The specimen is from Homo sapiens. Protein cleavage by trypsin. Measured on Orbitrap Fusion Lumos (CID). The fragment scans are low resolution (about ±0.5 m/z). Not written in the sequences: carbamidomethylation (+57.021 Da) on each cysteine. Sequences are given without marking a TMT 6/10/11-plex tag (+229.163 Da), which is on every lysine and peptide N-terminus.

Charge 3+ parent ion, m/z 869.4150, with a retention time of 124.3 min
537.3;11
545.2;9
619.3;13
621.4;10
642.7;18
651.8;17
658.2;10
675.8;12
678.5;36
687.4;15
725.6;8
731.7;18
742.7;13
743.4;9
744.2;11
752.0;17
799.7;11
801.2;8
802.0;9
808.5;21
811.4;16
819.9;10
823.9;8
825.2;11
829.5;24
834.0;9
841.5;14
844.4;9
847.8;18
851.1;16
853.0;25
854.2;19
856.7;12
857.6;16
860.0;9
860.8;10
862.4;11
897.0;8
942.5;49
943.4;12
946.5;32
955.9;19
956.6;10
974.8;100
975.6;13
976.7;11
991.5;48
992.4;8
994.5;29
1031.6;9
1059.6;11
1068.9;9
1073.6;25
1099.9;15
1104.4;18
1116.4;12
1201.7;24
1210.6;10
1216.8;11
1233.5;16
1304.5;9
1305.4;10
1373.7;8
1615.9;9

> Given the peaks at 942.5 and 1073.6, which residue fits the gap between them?
They sit 131.1 apart, and that matches methionine (M) (residue mass 131.0).

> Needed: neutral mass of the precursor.
From (m/z − 1.00728) × 3 we get 2605.223 Da.

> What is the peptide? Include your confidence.
ELDEIIMQTAEIENEDEAER (confidence 0.99)

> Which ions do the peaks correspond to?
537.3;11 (n/a)
545.2;9 (n/a)
619.3;13 (y5)
621.4;10 (n/a)
642.7;18 (n/a)
651.8;17 (n/a)
658.2;10 (n/a)
675.8;12 (n/a)
678.5;36 (b10-18^2)
687.4;15 (b10^2)
725.6;8 (n/a)
731.7;18 (n/a)
742.7;13 (n/a)
743.4;9 (n/a)
744.2;11 (n/a)
752.0;17 (b11^2)
799.7;11 (n/a)
801.2;8 (n/a)
802.0;9 (n/a)
808.5;21 (b12^2)
811.4;16 (n/a)
819.9;10 (n/a)
823.9;8 (n/a)
825.2;11 (n/a)
829.5;24 (b5)
834.0;9 (n/a)
841.5;14 (n/a)
844.4;9 (y7-18)
847.8;18 (n/a)
851.1;16 (n/a)
853.0;25 (n/a)
854.2;19 (n/a)
856.7;12 (n/a)
857.6;16 (n/a)
860.0;9 (n/a)
860.8;10 (n/a)
862.4;11 (y7)
897.0;8 (n/a)
942.5;49 (b6)
943.4;12 (b6 iso1)
946.5;32 (n/a)
955.9;19 (n/a)
956.6;10 (n/a)
974.8;100 (n/a)
975.6;13 (n/a)
976.7;11 (n/a)
991.5;48 (y8)
992.4;8 (y8 iso1)
994.5;29 (b15^2)
1031.6;9 (n/a)
1059.6;11 (n/a)
1068.9;9 (n/a)
1073.6;25 (b7)
1099.9;15 (n/a)
1104.4;18 (y9)
1116.4;12 (n/a)
1201.7;24 (b8)
1210.6;10 (n/a)
1216.8;11 (b19^2)
1233.5;16 (y10)
1304.5;9 (y11)
1305.4;10 (n/a)
1373.7;8 (b10)
1615.9;9 (b12)

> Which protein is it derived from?
Progesterone-induced-blocking factor 1 (PIBF1, Q8WXW3), residues 536 to 555.

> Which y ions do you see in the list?
y5, y7, y8, y9, y10 and y11.

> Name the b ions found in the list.
b5, b6, b7, b8, b10, b11, b12, b15 and b19.

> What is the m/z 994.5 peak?
That's b15^2 at m/z 994.5, in other words the first 15 residues (ELDEIIMQTAEIENE), charge 2+.